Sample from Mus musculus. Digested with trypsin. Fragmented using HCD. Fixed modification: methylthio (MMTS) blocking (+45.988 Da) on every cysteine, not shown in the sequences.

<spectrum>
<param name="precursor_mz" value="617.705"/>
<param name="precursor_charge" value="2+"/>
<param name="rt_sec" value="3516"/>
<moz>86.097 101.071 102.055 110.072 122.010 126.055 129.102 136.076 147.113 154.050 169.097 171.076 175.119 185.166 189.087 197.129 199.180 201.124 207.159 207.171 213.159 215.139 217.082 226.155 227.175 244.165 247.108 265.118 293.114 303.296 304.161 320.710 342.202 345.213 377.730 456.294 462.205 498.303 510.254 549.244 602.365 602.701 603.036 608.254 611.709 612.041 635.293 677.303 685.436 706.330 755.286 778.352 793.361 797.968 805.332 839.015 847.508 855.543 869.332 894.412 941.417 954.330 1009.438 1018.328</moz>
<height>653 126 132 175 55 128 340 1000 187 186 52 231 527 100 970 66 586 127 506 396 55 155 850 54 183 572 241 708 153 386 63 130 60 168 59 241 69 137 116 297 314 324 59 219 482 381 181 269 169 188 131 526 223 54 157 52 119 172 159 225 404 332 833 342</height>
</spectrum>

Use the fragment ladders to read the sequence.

Precursor (2+) at m/z 617.705: neutral mass 1233.395 Da.

Reading the y ions from the C-terminus, with water plus a proton (19.018) as the start:
y1 147.113: +128.095 = K
y2 244.165: +97.052 = P
y3 345.213: +101.048 = T
y5 608.254: +263.041 = a gap consistent with C(+45.99) + N
y6 755.286: +147.032 = M(+15.99)
y7 869.332: +114.046 = N
y8 1018.328: +148.996 = C(+45.99)
Step from the final y ion to the whole peptide (MH+): 216.07 = a gap consistent with D + T, or E + S

That gives [gap 216.07]CNM[Oxidation][gap 263.041]TPK; these steps do not settle the rest.

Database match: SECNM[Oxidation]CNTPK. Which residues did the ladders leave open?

- SE: calculated 216.075, observed 216.07
- C[Methylthio]N: calculated 263.040, observed 263.041
Calculated mass 1233.396 Da; observed 1233.395 Da.

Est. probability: 0.99
Fragment ions: 102.055 [imm(E)], 129.102 [y1-18], 147.113 [y1], 189.087 [a2], 217.082 [b2], 226.155 [y2-18], 244.165 [y2], 345.213 [y3], 608.254 [y5], 755.286 [y6], 805.332 [y7-64], 869.332 [y7], 954.330 [y8-64], 1018.328 [y8]